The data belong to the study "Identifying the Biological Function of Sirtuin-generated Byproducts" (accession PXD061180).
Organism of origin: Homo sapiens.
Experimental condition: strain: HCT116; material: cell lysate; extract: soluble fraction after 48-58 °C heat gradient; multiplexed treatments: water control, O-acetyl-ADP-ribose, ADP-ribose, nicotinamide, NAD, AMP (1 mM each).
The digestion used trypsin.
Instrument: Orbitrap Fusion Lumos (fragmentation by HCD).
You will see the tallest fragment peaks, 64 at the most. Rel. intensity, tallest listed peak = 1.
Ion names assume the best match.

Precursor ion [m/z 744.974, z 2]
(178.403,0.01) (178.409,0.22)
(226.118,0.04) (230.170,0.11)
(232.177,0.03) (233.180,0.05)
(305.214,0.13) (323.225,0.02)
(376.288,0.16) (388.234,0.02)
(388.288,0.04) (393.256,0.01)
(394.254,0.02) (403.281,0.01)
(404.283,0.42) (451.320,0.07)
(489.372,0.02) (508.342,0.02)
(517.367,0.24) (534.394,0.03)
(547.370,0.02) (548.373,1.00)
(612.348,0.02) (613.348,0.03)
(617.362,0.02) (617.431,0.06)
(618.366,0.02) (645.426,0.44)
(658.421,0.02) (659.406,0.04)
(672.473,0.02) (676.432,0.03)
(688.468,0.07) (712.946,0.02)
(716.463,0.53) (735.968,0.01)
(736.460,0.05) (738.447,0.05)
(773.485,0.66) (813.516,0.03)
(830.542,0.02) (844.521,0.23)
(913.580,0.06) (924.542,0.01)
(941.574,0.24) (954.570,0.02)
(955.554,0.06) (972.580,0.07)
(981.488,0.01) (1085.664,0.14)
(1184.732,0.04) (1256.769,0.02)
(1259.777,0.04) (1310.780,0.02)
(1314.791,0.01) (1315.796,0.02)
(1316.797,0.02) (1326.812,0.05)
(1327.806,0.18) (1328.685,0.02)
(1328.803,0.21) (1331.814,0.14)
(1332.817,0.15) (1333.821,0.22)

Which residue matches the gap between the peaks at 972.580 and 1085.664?
Peak-to-peak difference 113.084; matches leucine or isoleucine (L/I), residue mass 113.084.

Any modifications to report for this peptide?
Yes, modified as follows: a TMTpro tag on the N-terminus and a TMTpro tag on K8.

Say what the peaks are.
226.118 internal PQ; 305.214 tag ion; 376.288 a(1)+; 404.283 b(1)+; 451.320 y(1)+; 489.372 a(2)+; 517.367 b(2)+; 548.373 y(2)+; 617.431 a(3)+; 645.426 b(3)+; 658.421 y(3)-H2O+; 659.406 y(3)-NH3+; 676.432 y(3)+; 688.468 a(4)+; 716.463 b(4)+; 735.968 parent-H2O++; 736.460 parent-NH3++; 773.485 y(4)+; 813.516 b(5)+; 844.521 y(5)+; 913.580 a(6)+; 924.542 b(6)-NH3+; 941.574 b(6)+; 955.554 y(6)-NH3+; 972.580 y(6)+; 1085.664 y(7)+

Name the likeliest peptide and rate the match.
[TMTpro]-VLQAPQPK[TMTpro]
Assignment confidence: 99%